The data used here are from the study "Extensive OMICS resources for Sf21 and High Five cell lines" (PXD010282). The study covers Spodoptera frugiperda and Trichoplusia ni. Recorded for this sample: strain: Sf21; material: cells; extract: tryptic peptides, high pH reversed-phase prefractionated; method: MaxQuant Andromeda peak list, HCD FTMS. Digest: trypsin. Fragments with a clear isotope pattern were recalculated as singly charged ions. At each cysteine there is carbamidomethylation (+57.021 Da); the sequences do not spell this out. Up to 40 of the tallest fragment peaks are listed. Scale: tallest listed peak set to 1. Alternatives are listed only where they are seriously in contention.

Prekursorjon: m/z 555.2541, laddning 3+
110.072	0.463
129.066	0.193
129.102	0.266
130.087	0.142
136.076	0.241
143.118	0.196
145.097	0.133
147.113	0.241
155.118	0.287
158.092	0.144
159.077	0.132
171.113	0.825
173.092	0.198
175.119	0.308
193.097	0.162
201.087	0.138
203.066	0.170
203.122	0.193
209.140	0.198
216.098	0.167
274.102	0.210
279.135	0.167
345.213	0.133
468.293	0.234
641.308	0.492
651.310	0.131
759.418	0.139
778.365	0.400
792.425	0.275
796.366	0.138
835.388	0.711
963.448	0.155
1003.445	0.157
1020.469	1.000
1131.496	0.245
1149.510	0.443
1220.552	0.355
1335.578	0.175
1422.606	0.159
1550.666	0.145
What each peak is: y(1) +R = 175.119, y(5) = 641.308, y(6) +H = 778.365, y(7) +G = 835.388, y(8) +Q = 963.448, y(9) +G = 1020.469, y(10) +E = 1149.510, y(11) +A = 1220.552, y(12) +D = 1335.578, y(13) +S = 1422.606, y(15) +GA = 1550.666, b(2) +IG = 171.113, y(1)-NH3 = 158.092, y(9)-NH3 = 1003.445, y(10)-H2O = 1131.496, a(2) = 143.118, internal GA = 129.066, internal AS = 159.077, internal AE-CO = 173.092, internal AE = 201.087, internal SD = 203.066, internal GAS = 216.098, internal ASD = 274.102, H immonium = 110.072
Hits:
  IGASDAEGQGHSTFMR (0.99)
PTMs: none
Chemical formula: C68H106N22O25S
Calculated monoisotopic mass: 1662.7420 Da
Mass error: -0.9 ppm
Backbone bonds with an ion: 12 of 15
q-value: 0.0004
Order not fixed by the main ion series: S12-M15